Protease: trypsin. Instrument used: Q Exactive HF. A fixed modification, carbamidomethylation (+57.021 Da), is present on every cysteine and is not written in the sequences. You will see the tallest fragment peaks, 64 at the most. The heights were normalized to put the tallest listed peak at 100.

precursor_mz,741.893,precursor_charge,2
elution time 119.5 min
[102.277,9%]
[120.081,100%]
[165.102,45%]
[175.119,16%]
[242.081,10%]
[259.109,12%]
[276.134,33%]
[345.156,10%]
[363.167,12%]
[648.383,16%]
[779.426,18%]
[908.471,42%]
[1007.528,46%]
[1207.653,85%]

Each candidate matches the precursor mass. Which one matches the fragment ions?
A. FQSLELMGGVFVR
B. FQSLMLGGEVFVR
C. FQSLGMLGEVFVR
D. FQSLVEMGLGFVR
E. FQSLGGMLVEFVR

Select D (FQSLVEMGLGFVR). Per candidate, the matched b and y ions number 5 for A, 5 for B, 5 for C, 8 for D and 5 for E.

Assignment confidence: 99%
Peak assignments: [(120.081, "imm(F)"), (1207.653, "y11"), (1007.528, "y9"), (908.471, "y8"), (276.134, "b2"), (779.426, "y7"), (175.119, "y1"), (648.383, "y6"), (259.109, "b2-NH3"), (363.167, "b3"), (345.156, "b3-H2O")]